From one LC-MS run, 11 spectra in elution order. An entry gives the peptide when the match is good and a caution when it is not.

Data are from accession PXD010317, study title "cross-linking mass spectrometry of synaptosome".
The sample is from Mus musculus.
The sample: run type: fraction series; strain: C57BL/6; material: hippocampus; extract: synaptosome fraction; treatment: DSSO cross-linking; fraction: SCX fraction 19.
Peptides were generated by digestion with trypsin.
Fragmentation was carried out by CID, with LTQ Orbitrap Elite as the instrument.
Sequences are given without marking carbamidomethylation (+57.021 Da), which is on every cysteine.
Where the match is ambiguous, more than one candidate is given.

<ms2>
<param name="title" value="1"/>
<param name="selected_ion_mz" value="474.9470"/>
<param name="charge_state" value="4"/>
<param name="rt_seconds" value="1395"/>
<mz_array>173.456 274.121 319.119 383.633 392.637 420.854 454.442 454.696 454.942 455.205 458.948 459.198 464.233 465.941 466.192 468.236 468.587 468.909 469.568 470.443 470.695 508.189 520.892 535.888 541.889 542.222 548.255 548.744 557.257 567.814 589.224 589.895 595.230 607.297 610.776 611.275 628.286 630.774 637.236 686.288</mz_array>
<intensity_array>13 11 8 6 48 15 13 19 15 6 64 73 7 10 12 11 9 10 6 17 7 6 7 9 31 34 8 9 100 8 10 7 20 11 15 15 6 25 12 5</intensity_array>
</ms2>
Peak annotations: 557.257 y9++, 630.774 y10++ +M(+15.99), 420.854 y10+++, 541.889 y13+++ +SM(+15.99)E, 595.230 y14+++ +C, 274.121 b2 +LC, 508.189 b4 +SM(+15.99), 637.236 b5 +E, 548.255 y9-H2O++, 548.744 y9-NH3++, 686.288 y11-H2O++, 458.948 precursor-CH4SO++++, 470.443 precursor-H2O++++, 470.695 precursor-NH3++++, 459.198 precursor-CH4SO++++ 13C, 542.222 y13+++ 13C
Peptide candidates:
1. LCSM(+15.99)EM(+15.99)GQEHQYHSK | 0.90

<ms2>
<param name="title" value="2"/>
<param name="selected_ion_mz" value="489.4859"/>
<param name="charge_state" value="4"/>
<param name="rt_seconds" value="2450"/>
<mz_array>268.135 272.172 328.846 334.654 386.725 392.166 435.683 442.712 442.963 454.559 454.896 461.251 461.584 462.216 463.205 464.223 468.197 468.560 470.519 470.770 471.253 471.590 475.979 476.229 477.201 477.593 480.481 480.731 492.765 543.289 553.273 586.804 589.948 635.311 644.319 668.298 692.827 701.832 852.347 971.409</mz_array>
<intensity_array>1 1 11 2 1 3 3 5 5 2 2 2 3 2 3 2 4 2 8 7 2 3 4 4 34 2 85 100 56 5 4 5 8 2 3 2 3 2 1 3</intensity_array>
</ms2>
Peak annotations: 386.725 y7++, 492.765 y9++ +PD, 328.846 y9+++, 543.289 y10++ +T, 586.804 y11++ +S, 644.319 y12++ +D, 701.832 y13++ +D, 553.273 b6, 668.298 b7 +D, 334.654 b7++, 392.166 b8++ +D, 435.683 b9++ +S, 971.409 b10 +T, 635.311 y12-H2O++, 692.827 y13-H2O++, 464.223 b5-H2O, 268.135 b6-H2O++, 852.347 b9-H2O, 477.201 b10-H2O++
Peptide candidates:
1. HGSLSADDSTPDTSPGVRR | 0.90

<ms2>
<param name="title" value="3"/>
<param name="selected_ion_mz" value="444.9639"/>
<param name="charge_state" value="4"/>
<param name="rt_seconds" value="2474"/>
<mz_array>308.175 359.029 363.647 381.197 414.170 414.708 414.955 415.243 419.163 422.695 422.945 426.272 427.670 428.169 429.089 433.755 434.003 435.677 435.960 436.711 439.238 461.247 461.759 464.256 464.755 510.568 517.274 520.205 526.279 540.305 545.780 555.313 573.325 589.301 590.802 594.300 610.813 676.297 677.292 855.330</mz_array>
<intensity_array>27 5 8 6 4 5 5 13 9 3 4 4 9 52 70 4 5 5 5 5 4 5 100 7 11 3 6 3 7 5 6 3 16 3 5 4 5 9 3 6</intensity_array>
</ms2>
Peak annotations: 461.759 y9++, 308.175 y9+++, 526.279 y10++ +E, 590.802 y11++ +E, 363.647 b6++, 855.330 b7 +E, 428.169 b7++, 517.274 y10-H2O++, 419.163 b7-H2O++
Peptide candidates:
1. IHEGCEEPATHNALAK | 0.60

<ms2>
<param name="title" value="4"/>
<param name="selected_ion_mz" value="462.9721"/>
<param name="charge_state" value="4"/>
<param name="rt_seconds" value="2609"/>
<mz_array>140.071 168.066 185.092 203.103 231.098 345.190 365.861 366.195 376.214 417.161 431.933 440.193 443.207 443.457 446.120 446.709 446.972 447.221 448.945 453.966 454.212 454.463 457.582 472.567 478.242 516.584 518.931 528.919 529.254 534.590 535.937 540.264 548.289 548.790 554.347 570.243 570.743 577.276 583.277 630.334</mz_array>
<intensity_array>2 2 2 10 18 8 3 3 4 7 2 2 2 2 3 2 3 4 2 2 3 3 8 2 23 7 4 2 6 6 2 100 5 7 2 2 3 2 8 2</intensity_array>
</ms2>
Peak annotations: 446.709 y7++, 478.242 y12+++, 516.584 y13+++ +D, 540.264 y14+++ +A, 583.277 y15+++ +E, 231.098 b2 +TE, 417.161 b4 +AD, 203.103 a2, 446.972 precursor-CH4SO++++, 447.221 precursor-CH4SO++++ 13C
Peptide candidates:
1. TEADGRVVEGNHM(+15.99)VYR | 0.90

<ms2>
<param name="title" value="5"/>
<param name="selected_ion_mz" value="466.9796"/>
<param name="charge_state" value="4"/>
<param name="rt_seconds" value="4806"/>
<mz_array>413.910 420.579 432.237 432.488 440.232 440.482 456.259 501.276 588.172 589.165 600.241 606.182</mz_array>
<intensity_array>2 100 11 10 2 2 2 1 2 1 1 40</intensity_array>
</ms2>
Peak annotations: 420.579 y10+++, 606.182 b5, 501.276 y4-NH3, 588.172 b5-H2O, 589.165 b5-NH3
Peptide candidates:
1. CQSDDPRVIFENTRK | 0.60

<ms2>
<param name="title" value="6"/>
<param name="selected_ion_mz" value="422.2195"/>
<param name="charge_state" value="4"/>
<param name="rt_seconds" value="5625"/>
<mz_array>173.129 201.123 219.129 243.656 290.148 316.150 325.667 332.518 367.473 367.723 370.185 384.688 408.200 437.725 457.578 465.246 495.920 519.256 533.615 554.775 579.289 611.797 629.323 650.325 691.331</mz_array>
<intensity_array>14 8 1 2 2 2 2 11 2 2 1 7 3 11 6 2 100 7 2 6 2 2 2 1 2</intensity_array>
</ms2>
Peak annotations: 243.656 y4++, 332.518 y8+++, 629.323 y10++ +FD, 457.578 y11+++ +I, 495.920 y12+++ +D, 533.615 y13+++ +L, 201.123 b2 +SL, 316.150 b3 +D, 691.331 b6 +IFD, 173.129 a2
Peptide candidates:
1. SLDIFDERSHPLTR | 0.90

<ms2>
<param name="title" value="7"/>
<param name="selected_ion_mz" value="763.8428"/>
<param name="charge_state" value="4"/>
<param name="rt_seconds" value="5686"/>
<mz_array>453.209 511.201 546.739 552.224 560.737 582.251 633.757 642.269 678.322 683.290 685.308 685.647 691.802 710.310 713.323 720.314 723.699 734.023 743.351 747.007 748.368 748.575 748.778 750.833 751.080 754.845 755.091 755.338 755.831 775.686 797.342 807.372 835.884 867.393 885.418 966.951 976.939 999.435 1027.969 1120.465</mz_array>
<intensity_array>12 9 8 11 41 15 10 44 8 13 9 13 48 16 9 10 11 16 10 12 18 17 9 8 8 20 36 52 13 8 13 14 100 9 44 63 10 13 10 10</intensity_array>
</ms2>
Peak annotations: 453.209 y3 +YDR, 582.251 y4 +E, 710.310 y5 +Q, 797.342 y6 +S, 999.435 y8 +TT, 807.372 y13++, 835.884 y14++ +G, 885.418 y15++ +V, 966.951 y16++ +Y, 511.201 b8++, 1120.465 b9 +V, 560.737 b9++, 642.269 b10++ +Y, 691.802 b11++ +V, 720.314 b12++ +G, 976.939 b16++, 685.308 b17+++ +T, 867.393 b22+++, 552.224 b9-NH3++, 633.757 b10-NH3++, 683.290 b11-NH3++, 685.647 b17+++ 13C
Peptide candidates:
1. NGCRPFCEVYVGEERVTTTSQEYDR | 0.99

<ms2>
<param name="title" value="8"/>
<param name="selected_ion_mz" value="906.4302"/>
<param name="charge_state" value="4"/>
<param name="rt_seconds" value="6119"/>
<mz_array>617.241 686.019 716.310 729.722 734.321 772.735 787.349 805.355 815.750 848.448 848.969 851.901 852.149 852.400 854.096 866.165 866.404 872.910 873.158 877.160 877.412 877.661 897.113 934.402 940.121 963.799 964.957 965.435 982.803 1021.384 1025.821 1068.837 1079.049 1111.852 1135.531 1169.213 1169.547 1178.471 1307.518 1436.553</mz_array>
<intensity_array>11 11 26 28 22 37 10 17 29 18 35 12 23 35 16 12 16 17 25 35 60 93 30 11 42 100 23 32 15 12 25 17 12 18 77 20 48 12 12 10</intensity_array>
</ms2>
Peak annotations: 734.321 y7, 805.355 y8 +A, 934.402 y9 +E, 1178.471 y11 +DE, 1307.518 y12 +E, 1436.553 y13 +E, 729.722 b19+++, 772.735 b20+++ +E, 815.750 b21+++ +E, 854.096 b22+++ +D, 897.113 b23+++ +E, 940.121 b24+++ +E, 963.799 b25+++ +A, 982.803 b26+++ +G, 1025.821 b27+++ +E, 1068.837 b28+++ +E, 1111.852 b29+++ +E, 1135.531 b30+++ +A, 1169.213 b31+++ +T, 716.310 y7-H2O, 787.349 y8-H2O, 1169.547 b31+++ 13C
Peptide candidates:
1. LLAHPLQRPCQTHASYSLLEEDEEAGEEEATV | 0.90

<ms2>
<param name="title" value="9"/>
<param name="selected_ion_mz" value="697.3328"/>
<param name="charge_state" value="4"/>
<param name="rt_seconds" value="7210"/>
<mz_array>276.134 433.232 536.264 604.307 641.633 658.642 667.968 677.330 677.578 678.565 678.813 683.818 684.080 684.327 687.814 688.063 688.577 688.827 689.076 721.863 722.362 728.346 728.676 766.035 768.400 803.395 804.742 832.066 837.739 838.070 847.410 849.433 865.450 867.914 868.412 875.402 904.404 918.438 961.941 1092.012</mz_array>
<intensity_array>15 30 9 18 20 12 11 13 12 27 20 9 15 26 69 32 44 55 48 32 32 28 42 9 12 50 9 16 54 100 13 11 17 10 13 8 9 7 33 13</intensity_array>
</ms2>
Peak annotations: 768.400 y6, 721.863 y12++, 803.395 y13++ +Y, 918.438 y15++ +TE, 961.941 y16++ +S, 641.633 y16+++, 1092.012 y18++ +PY, 728.346 y18+++, 766.035 y19+++ +L, 837.739 y21+++ +TN, 276.134 b2 +FQ, 604.307 b5 +TNL, 867.914 b15++, 684.327 b6-NH3, 847.410 b7-NH3, 722.362 y12++ 13C, 728.676 y18+++ 13C, 838.070 y21+++ 13C, 868.412 b15++ 13C
Peptide candidates:
1. FQTNLPYSTEYGPVHHFYTEISR | 0.90

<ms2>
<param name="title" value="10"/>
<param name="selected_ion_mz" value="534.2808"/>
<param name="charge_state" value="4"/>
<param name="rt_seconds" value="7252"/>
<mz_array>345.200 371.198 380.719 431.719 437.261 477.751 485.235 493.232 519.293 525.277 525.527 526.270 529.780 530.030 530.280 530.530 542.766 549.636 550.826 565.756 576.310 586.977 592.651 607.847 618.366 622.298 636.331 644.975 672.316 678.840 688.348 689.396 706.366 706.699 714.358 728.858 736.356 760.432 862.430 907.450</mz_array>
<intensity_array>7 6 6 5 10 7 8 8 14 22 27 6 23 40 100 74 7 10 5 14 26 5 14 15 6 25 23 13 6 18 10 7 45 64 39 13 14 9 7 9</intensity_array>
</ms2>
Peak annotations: 519.293 y4, 576.310 y5 +G, 689.396 y6 +L, 345.200 y6++, 760.432 y7 +A, 380.719 y7++, 437.261 y8++ +L, 550.826 y10++ +NL, 607.847 y11++ +N, 549.636 y14+++ +REF, 592.651 y15+++ +E, 636.331 y16+++ +M, 565.756 b9-H2O++, 622.298 b10-H2O++, 678.840 b11-H2O++, 714.358 b12-H2O++, 907.450 b16-H2O++, 529.780 precursor-H2O++++, 530.030 precursor-NH3++++, 530.280 precursor-NH3++++ 13C, 530.530 precursor-NH3++++ 13C2
Peptide candidates:
1. QVMEREFNNLLALGTDRK | 0.99

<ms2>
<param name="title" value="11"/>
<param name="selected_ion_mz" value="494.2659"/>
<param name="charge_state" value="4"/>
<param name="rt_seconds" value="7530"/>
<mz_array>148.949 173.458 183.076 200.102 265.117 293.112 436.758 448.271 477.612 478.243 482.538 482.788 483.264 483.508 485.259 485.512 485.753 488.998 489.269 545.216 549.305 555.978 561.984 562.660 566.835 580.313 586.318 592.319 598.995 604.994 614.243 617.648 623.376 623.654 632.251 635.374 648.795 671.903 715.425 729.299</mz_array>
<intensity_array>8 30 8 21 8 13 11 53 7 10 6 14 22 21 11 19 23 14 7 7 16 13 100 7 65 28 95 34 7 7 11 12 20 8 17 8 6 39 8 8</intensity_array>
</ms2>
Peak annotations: 436.758 y7++, 566.835 y9++ +FL, 623.376 y10++ +L, 671.903 y11++ +P, 448.271 y11+++, 715.425 y12++ +S, 549.305 y14+++ +TD, 592.319 y15+++ +E, 200.102 b2 +AQ, 545.216 b5 +ETD, 632.251 b6 +S, 729.299 b7 +P, 183.076 b2-NH3, 614.243 b6-H2O
Peptide candidates:
1. AQETDSPLFLATRHFLK | 0.90